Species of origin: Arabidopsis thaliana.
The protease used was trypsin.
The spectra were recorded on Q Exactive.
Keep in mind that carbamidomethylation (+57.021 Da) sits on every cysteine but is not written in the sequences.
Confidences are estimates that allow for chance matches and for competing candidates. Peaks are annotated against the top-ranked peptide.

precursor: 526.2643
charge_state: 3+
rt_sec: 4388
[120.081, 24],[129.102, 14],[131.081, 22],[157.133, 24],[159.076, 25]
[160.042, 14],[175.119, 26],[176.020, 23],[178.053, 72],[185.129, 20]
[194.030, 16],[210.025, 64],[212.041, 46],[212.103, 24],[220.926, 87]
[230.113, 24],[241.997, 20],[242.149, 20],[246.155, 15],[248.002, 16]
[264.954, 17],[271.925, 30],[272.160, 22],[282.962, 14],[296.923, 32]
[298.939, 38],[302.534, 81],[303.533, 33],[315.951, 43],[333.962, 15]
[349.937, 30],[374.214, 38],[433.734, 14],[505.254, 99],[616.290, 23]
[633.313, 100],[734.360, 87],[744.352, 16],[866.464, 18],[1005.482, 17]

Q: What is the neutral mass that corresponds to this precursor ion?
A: Computed: 1575.771 Da. Method: (m/z − 1.00728) × 3.

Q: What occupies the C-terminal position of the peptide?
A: That is arginine (R).

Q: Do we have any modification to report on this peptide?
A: No reportable modification.

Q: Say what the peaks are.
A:
| m/z | ion |
|---|---|
| 633.313 | y5 |
| 505.254 | y4 |
| 734.360 | y6 |
| 374.214 | y3 |
| 175.119 | y1 |
| 159.076 | b2 |
| 212.103 | internal TAG-H2O |
| 230.113 | internal TAG |
| 616.290 | y5-NH3 |
| 272.160 | b3 |
| 131.081 | a2 |
| 1005.482 | y9 |
| 744.352 | b8 |
| 246.155 | y2 |

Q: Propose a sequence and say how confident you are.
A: SAIQTAGDVTQMQAR
Confidence: 99%

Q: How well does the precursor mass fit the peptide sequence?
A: +2.3 ppm, based on a calculated m/z of 526.2631.

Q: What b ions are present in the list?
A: b2, b3 and b8.

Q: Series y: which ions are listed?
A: y1, y2, y3, y4, y5, y6 and y9.